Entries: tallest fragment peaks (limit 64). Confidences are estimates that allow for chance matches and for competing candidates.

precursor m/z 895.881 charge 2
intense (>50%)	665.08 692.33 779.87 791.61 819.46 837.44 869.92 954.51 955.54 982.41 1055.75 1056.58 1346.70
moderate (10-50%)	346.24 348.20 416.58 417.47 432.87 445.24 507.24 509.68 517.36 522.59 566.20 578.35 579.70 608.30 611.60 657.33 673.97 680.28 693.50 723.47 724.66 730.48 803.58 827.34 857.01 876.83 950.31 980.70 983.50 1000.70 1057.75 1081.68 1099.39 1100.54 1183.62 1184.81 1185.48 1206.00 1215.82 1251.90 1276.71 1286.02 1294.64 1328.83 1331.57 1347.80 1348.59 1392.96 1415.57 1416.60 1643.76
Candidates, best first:
#1 C[+39.9949]MAVYQTYVNAMNDK: leaning, 70%
Precursor neutral mass: 1789.747 Da
What each peak is: {"346.24": "b3", "445.24": "b4", "507.24": "y4", "578.35": "y5", "608.30": "b5", "673.97": "y11++", "692.33": "y6", "723.47": "y12++", "791.61": "y7", "837.44": "b7", "954.51": "y8", "955.54": "y8 13C", "1055.75": "y9", "1183.62": "y10", "1184.81": "y10 13C", "1346.70": "y11", "1347.80": "y11 13C", "1415.57": "b12", "1416.60": "b12 13C"}

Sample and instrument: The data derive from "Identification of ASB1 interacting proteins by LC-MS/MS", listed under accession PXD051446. In terms of species, the sample is from Mus musculus. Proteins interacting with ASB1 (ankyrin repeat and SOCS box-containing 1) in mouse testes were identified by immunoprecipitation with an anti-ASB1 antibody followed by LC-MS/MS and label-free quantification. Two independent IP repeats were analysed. Enzyme: trypsin. The experiment used LTQ Orbitrap Velos as its mass spectrometer. Fragment m/z values are accurate only to about 0.5.